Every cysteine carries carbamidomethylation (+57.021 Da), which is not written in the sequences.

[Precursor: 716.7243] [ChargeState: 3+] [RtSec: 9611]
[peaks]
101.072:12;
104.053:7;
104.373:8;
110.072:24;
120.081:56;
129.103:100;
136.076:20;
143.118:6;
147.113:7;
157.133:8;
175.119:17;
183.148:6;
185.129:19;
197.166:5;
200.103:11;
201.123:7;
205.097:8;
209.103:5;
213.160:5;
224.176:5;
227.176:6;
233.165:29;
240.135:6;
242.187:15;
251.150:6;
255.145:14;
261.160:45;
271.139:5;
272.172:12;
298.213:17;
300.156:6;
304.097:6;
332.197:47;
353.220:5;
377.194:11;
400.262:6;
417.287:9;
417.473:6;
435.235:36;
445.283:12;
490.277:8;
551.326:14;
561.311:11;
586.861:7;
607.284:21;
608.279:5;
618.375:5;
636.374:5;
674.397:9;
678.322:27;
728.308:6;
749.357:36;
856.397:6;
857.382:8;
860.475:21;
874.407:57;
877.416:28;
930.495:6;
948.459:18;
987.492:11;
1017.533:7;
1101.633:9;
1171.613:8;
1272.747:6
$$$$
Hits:
* KLPAAHLALADVAQAAGDYPR (99%)
Mods: none; Chemical formula: C96H154N28O28; Cleavages seen: 11 of 20; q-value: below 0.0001; Protein: Tetratricopeptide repeat protein (L490_0651, A0ABR4RG15); Residues: 225-245; Taxon: Bordetella bronchiseptica; Order taken from the database: K1-L2, P3-H6, L7-D11, G17-D18
Peak labels: 749.357 -> y7, 435.235 -> y3, 877.416 -> y8, 678.322 -> y6, 110.072 -> imm(H), 607.284 -> y5, 136.076 -> imm(Y), 948.459 -> y9, 175.119 -> y1, 298.213 -> internal-LAL, 242.187 -> b2, 551.326 -> b11^2, 255.145 -> y2-NH3, 101.072 -> imm(Q), 272.172 -> y2, 200.103 -> internal-AAG, 561.311 -> internal-PAAHLA, 377.194 -> internal-PAAH, 1101.633 -> b11, 490.277 -> internal-PAAHL, 240.135 -> internal-PAA, 930.495 -> b19-NH3^2, 300.156 -> internal-LAD, 618.375 -> b6, 353.220 -> internal-LPAA, 271.139 -> internal-AQA, 224.176 -> b2-H2O, 636.374 -> b13^2
Likely also present: FLALLPYTDNHK/2 at m/z 716.39, with 147.113 -> y1, 261.160 -> b2, 332.197 -> b3, 445.283 -> b4, 874.407 -> y7, 987.492 -> y8, 1171.613 -> y10

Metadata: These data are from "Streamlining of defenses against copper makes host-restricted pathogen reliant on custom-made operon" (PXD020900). The sample was taken from Bordetella bronchiseptica. Digest: trypsin. For these measurements the instrument was Q Exactive.